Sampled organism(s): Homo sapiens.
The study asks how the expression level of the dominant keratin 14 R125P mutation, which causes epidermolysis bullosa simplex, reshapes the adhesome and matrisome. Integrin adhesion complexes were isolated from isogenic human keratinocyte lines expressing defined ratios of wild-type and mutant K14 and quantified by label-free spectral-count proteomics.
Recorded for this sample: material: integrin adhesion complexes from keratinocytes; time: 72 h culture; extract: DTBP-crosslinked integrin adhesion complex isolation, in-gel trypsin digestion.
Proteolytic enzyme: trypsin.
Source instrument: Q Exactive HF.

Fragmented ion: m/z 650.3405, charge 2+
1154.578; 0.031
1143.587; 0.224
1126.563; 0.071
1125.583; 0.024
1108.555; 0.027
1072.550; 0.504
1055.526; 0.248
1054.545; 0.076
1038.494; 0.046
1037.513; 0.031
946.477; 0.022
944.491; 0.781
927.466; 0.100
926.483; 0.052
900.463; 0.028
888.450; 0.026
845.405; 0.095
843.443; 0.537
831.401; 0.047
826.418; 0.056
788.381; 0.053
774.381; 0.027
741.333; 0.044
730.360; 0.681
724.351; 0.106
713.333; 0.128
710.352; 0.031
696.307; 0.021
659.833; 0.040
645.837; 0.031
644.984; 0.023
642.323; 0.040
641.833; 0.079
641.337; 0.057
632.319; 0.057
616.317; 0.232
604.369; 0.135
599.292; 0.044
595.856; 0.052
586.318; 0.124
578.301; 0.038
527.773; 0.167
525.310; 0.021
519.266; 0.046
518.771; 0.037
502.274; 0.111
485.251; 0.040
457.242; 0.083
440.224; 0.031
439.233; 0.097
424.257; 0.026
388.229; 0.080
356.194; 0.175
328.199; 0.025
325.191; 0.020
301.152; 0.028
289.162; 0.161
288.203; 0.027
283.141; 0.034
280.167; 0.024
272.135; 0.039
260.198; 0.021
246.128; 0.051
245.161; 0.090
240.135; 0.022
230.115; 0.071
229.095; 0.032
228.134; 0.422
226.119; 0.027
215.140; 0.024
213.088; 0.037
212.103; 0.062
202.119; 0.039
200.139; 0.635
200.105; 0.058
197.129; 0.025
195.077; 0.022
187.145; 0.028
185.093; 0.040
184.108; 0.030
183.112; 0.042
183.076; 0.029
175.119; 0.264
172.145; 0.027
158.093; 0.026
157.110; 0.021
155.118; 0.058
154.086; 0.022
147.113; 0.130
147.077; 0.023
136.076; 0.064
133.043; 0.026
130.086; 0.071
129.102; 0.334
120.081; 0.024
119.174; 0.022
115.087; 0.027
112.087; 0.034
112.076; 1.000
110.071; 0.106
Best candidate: K[+27.9949]AQTLNNNVNR
Conf.: fairly confident, 90%
Close rivals: n/a
Modifications: formylation on K1; Molecular formula: C52H90N20O19; Theoretical neutral mass: 1298.6691 Da; Error: -2.0 ppm; Matched intensity: 66%; Taxon: Homo sapiens; Observed mass: 1298.666 Da
Fragment assignments: y1 = 175.12; y2 = 289.16; y3 = 388.23; y4 = 502.27; y5 = 616.32; y6 = 730.36; y7 = 843.44; y8 = 944.49; y9 = 1072.55; y10 = 1143.59; b2 = 228.13; b3 = 356.19; b4 = 457.24; y1-18 = 157.11; y1-17 = 158.09; y2-17 = 272.14; y4-17 = 485.25; y5-17 = 599.29; y6-17 = 713.33; y7-17 = 826.42; y8-18 = 926.48; y8-17 = 927.47; y9-18 = 1054.55; y9-17 = 1055.53; y9-18^2 = 527.77; y10-17 = 1126.56; b4-18 = 439.23; a1 = 129.10; a2 = 200.14; a3 = 328.20; precursor-18^2 = 641.34; precursor-17^2 = 641.83; int TL-28 = 187.15; int TL-18 = 197.13; int QT-28 = 202.12; int QT-18 = 212.10; int TL = 215.14; int NN = 229.10; int QT = 230.12; int AQT-18 = 283.14; int AQT = 301.15; R-17 immonium = 112.09